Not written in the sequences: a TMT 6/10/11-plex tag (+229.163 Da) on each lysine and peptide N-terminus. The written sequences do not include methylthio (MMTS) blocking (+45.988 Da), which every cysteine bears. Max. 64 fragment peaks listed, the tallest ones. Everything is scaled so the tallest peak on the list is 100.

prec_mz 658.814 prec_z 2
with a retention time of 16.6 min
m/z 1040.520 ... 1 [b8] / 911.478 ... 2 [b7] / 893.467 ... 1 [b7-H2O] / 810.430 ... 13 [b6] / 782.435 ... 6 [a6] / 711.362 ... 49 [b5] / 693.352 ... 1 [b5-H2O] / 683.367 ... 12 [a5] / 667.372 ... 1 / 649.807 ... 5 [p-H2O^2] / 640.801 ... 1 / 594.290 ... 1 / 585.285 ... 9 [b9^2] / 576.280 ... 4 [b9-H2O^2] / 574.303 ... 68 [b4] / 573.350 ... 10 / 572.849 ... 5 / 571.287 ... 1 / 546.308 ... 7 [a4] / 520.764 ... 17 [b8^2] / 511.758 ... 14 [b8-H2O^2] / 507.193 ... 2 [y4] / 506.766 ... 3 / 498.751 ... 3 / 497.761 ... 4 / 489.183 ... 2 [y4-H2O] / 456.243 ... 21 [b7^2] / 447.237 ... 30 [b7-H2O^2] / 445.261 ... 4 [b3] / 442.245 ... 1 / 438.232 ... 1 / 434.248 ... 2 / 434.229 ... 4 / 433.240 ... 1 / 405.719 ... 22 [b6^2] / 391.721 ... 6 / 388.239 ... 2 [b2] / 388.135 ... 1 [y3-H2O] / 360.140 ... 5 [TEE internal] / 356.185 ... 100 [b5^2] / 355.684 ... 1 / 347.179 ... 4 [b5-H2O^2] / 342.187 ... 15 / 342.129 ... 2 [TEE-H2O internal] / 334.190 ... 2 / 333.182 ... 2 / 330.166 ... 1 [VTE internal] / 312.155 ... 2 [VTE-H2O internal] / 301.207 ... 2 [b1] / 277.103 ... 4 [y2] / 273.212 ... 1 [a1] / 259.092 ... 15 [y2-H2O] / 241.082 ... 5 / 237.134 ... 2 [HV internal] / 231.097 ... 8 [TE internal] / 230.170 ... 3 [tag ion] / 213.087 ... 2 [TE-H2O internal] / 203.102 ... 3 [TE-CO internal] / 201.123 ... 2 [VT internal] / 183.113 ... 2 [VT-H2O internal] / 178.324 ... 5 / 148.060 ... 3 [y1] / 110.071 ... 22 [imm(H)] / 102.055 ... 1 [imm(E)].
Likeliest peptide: ASGEHVTEEE (near certain)
Formula: C51[13C]4H86N13[15N]O23
Monoisotopic mass: 1315.6095 Da
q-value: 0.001
Protein match: Troponin C, skeletal muscle (Tnnc2, P20801)
Protein positions: 122-131
Measured neutral mass: 1315.613 Da
Termini: one end was not made by the enzyme
Order not shown by the fragments: none

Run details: The biological source of the sample is Mus musculus. Conditions of this sample: strain: C57BL/6J; material: quadriceps muscle; extract: TiO2 phosphopeptide enrichment (acetyl-lysine flow-through); sex: male; mixed groups: young, aged, aged + Corylin, pooled reference. The enzyme used for digestion was trypsin. Instrument of acquisition: Orbitrap Fusion Lumos.